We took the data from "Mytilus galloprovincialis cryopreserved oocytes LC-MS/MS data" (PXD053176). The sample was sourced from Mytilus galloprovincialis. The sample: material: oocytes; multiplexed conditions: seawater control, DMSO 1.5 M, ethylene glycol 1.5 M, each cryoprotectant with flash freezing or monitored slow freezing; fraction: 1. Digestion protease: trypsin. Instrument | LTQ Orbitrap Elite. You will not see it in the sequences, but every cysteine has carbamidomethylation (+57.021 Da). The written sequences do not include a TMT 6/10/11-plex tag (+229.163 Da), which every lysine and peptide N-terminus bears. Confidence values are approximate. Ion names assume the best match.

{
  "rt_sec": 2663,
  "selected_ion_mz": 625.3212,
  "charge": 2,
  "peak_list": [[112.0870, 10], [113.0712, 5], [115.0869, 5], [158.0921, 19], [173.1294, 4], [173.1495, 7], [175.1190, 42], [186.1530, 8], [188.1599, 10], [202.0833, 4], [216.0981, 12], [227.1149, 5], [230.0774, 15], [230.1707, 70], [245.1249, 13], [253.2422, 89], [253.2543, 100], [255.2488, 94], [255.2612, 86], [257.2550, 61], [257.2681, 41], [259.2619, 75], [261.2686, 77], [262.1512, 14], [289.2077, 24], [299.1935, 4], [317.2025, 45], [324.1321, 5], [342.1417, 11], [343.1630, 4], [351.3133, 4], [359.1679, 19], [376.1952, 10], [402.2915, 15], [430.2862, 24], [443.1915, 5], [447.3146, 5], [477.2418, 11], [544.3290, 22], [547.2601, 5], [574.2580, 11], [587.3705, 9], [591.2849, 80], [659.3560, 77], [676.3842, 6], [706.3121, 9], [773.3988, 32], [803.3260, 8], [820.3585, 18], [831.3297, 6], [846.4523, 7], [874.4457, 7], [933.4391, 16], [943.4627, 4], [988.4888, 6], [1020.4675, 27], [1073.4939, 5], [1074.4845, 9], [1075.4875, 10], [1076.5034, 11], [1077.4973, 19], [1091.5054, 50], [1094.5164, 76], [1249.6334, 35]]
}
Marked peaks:
591.2849: y5
659.3560: b4
230.1707: tag ion
317.2025: b1
175.1190: y1
1249.6334: parent
773.3988: b5
289.2077: a1
430.2862: b2
544.3290: b3
158.0921: y1-NH3
359.1679: y3-NH3
820.3585: y7
933.4391: y8
402.2915: a2
262.1512: y2
245.1249: y2-NH3
477.2418: y4
574.2580: y5-NH3
112.0870: immonium R-NH3
376.1952: y3
706.3121: y6
803.3260: y7-NH3
846.4523: a6
874.4457: b6
988.4888: b7
343.1630: internal IND
Shortlist:
- SINDNTNSR, confident
Modifications: only the fixed ones
Calculated monoisotopic mass: 1248.6261 Da
Mass error: +1.4 ppm
Explained intensity: 40%
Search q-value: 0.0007
Species: Mytilus galloprovincialis
Residues the ladder does not order: none